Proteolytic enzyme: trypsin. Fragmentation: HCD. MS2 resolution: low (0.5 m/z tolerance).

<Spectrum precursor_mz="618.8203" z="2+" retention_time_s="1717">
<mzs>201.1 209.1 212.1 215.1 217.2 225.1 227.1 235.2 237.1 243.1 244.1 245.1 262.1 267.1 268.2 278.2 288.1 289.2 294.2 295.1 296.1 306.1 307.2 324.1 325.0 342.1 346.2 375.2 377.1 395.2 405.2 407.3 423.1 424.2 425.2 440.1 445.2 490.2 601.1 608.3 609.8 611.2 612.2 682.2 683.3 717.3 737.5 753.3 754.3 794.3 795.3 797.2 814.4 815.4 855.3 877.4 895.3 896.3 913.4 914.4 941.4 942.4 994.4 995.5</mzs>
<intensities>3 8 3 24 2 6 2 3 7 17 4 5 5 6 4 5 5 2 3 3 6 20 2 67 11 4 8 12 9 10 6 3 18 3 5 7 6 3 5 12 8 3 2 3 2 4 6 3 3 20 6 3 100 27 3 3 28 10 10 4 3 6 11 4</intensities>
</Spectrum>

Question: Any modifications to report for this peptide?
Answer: Negative.

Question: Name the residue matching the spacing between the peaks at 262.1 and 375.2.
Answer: The step is 113.1; leucine or isoleucine (L/I) has residue mass 113.1 and matches it.

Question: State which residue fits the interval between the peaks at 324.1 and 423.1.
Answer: The step is 99.0; valine (V) has residue mass 99.1 and matches it.

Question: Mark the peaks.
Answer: 262.1 y2, 375.2 y3, 490.2 y4, 717.3 y6, 814.4 y7, 913.4 y8, 324.1 b3, 423.1 b4, 245.1 y2-NH3, 306.1 b3-H2O, 405.2 b4-H2O, 296.1 a3, 395.2 a4, 424.2 b4 isotope, 815.4 y7 isotope, 914.4 y8 isotope

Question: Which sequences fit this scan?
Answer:
* EGHVPNIDISR (confidence 99%)

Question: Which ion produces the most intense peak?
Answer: m/z 814.4: y7, the last 7 residues (PNIDISR), charge 1+.

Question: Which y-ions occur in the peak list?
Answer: y2, y3, y4, y6, y7 and y8.

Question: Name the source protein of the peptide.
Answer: Plipastatin synthase subunit A (ppsA, P39845), residues 2374 to 2384.